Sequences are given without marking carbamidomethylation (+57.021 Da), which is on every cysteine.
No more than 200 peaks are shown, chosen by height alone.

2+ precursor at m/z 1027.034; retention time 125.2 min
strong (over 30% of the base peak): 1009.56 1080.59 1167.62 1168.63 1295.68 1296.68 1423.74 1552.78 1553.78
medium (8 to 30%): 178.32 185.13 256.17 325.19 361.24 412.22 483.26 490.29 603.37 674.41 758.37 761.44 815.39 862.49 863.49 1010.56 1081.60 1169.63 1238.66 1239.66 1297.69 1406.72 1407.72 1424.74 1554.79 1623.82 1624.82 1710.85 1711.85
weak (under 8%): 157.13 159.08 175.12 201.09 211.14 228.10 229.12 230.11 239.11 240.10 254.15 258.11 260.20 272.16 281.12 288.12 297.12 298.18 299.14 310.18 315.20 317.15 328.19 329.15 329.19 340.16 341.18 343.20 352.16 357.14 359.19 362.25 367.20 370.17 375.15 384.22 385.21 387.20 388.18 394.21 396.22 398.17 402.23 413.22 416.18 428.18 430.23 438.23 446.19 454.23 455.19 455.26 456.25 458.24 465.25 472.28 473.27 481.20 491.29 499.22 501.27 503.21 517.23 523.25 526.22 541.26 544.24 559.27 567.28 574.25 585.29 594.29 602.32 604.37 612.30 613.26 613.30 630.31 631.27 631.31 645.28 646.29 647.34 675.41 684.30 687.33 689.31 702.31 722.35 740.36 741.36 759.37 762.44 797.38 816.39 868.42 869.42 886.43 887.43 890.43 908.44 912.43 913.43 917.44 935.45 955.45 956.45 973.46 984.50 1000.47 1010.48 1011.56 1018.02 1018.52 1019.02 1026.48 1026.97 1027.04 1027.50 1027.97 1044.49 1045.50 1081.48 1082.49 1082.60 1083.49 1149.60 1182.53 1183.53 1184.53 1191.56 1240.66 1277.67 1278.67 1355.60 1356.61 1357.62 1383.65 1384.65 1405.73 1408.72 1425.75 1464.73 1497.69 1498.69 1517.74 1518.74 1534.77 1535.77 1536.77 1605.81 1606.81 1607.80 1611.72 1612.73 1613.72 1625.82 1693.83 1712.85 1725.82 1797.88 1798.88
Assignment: LAASSAEQGASAFTSALETLK (fairly high, 90%)
Modified residues: none
Calculated mass: 2052.0375 Da
Share of listed intensity explained: 78%
Cleavages seen: 18 of 20
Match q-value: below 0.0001
Neutral mass: 2052.053 Da
Order not shown by the fragments: L1-A2, L20-K21
Annotated peaks: 260.20 (y2+) | 361.24 (y3+) | 490.29 (y4+) | 603.37 (y5+) | 674.41 (y6+) | 761.44 (y7+) | 862.49 (y8+) | 1009.56 (y9+) | 1080.59 (y10+) | 1167.62 (y11+) | 1238.66 (y12+) | 1295.68 (y13+) | 1423.74 (y14+) | 1552.78 (y15+) | 1623.82 (y16+) | 1710.85 (y17+) | 1797.88 (y18+) | 185.13 (b2+) | 256.17 (b3+) | 343.20 (b4+) | 430.23 (b5+) | 501.27 (b6+) | 630.31 (b7+) | 758.37 (b8+) | 815.39 (b9+) | 886.43 (b10+) | 973.46 (b11+) | 1044.49 (b12+) | 1191.56 (b13+) | 472.28 (y4-H2O+) | 1149.60 (y11-H2O+) | 1277.67 (y13-H2O+) | 1405.73 (y14-H2O+) | 1406.72 (y14-NH3+) | 1534.77 (y15-H2O+) | 1535.77 (y15-NH3+) | 1605.81 (y16-H2O+) | 1693.83 (y17-NH3+) | 325.19 (b4-H2O+) | 412.22 (b5-H2O+) | 483.26 (b6-H2O+) | 612.30 (b7-H2O+) | 740.36 (b8-H2O+) | 797.38 (b9-H2O+) | 868.42 (b10-H2O+) | 955.45 (b11-H2O+) | 157.13 (a2+) | 315.20 (a4+) | 402.23 (a5+) | 473.27 (a6+) | 602.32 (a7+) | 1018.02 (precursor-H2O++) | 1018.52 (precursor-NH3++) | 159.08 (int. AS) | 201.09 (int. AE) | 230.11 (int. AAS) | 240.10 (int. EQ-H2O) | 254.15 (int. SAL-H2O) | 258.11 (int. EQ) | 272.16 (int. SAL) | 288.12 (int. SAE) | 317.15 (int. AASS) | 329.15 (int. AEQ) | 375.15 (int. SSAE) | 416.18 (int. SAEQ) | 362.25 (y3+ M+1) | 413.22 (b5-H2O+ M+1) | 491.29 (y4+ M+1) | 604.37 (y5+ M+1) | 613.30 (b7-H2O+ M+1) | 631.31 (b7+ M+1) | 675.41 (y6+ M+1) | 741.36 (b8-H2O+ M+1) | 759.37 (b8+ M+1) | 762.44 (y7+ M+1) | 816.39 (b9+ M+1) | 863.49 (y8+ M+1) | 869.42 (b10-H2O+ M+1) | 887.43 (b10+ M+1) | 956.45 (b11-H2O+ M+1) | 1010.56 (y9+ M+1) | 1011.56 (y9+ M+2) | 1019.02 (precursor-NH3++ M+1) | 1045.50 (b12+ M+1) | 1081.60 (y10+ M+1) | 1082.60 (y10+ M+2) | 1168.63 (y11+ M+1) | 1169.63 (y11+ M+2) | 1239.66 (y12+ M+1) | 1240.66 (y12+ M+2) | 1278.67 (y13-H2O+ M+1) | 1296.68 (y13+ M+1) | 1297.69 (y13+ M+2) | 1407.72 (y14-NH3+ M+1) | 1408.72 (y14-NH3+ M+2) | 1424.74 (y14+ M+1) | 1425.75 (y14+ M+2) | 1536.77 (y15-NH3+ M+1) | 1553.78 (y15+ M+1) | 1554.79 (y15+ M+2) | 1606.81 (y16-H2O+ M+1) | 1607.80 (y16-H2O+ M+2) | 1624.82 (y16+ M+1) | 1625.82 (y16+ M+2) | 1711.85 (y17+ M+1) | 1712.85 (y17+ M+2) | 1798.88 (y18+ M+1)

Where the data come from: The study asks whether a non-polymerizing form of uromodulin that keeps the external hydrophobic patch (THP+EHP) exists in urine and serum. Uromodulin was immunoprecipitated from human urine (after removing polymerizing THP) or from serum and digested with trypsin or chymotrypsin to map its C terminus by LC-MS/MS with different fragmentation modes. Experimental condition: organism: Homo sapiens; method: Orbitrap Fusion Lumos, trypsin digest, EThcD. Protein cleavage by trypsin. Fragmented by HCD.